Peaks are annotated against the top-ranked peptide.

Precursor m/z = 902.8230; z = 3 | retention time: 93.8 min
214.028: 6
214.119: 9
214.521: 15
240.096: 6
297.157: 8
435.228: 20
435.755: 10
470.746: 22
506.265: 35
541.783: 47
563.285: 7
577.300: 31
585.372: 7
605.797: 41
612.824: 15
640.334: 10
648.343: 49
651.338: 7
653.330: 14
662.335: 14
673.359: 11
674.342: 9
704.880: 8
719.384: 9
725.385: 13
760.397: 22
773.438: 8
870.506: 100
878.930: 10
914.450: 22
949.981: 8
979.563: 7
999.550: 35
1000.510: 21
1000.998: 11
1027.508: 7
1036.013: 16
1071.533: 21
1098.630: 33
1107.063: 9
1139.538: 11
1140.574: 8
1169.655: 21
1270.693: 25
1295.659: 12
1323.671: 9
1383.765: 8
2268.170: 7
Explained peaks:
m/z 585.372: y5
m/z 773.438: y7 +ST
m/z 870.506: y8 +P
m/z 435.755: y8^2
m/z 999.550: y9 +E
m/z 1098.630: y10 +V
m/z 1169.655: y11 +A
m/z 1270.693: y12 +T
m/z 1383.765: y13 +I
m/z 648.343: b6
m/z 605.797: b11^2
m/z 1323.671: b12 +I
m/z 662.335: b12^2
m/z 653.330: b12-H2O^2
m/z 760.397: b14-H2O^2
Likeliest peptide: PSVLHNTGM[Oxidation]K[Lactyl]GIITAVEPSTPTVLR 40%
Precursor neutral mass: 2705.447 Da

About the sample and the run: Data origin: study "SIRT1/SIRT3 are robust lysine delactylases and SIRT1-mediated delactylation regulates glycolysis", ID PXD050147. Species of origin: Homo sapiens. Conditions of this sample: strain: HepG2; material: cells; health: hepatoblastoma; genotype: SIRT1 knockout; extract: lysine lactylation peptide enrichment (pan anti-Kla). The proteins were cleaved with trypsin. Fragment spectra were generated by HCD and measured on Q Exactive HF.